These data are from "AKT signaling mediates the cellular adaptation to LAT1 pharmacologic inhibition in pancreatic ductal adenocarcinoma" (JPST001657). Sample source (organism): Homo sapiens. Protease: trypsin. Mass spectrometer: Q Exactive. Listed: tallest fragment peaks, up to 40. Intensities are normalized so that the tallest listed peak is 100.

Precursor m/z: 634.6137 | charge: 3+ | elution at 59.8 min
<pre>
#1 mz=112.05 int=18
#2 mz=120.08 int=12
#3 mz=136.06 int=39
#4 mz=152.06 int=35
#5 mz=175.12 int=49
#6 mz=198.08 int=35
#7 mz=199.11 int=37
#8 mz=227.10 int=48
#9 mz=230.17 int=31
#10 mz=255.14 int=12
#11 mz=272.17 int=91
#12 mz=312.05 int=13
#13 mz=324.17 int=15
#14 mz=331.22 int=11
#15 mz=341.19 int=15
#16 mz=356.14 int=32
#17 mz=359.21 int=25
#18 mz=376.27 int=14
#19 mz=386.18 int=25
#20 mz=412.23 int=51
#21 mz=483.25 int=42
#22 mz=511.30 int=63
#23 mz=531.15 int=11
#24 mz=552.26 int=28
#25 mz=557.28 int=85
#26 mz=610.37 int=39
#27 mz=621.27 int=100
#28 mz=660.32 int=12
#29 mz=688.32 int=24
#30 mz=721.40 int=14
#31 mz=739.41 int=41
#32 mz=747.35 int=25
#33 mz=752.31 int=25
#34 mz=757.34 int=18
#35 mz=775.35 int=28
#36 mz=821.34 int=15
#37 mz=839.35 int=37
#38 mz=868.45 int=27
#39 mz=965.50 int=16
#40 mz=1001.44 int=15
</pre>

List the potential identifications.
[+229.1629]-EM[+15.9949]DMSPEEVVAS[+79.9663]PR [confident, 99%]

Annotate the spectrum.
175.12 y1
272.17 y2
359.21 b1
621.27 b3
752.31 b4
839.35 b5
255.14 y2-NH3
341.19 y3-H3PO4
412.23 y4-H3PO4
511.30 y5-H3PO4
610.37 y6-H3PO4
739.41 y7-H3PO4
868.45 y8-H3PO4
965.50 y9-H3PO4
557.28 b3-CH4SO
688.32 b4-CH4SO
775.35 b5-CH4SO
821.34 b5-H2O
1001.44 b7-CH4SO
331.22 a1
199.11 PE-CO internal
227.10 PE internal
356.14 PEE internal
230.17 cleaved tag

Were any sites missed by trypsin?
No site was missed.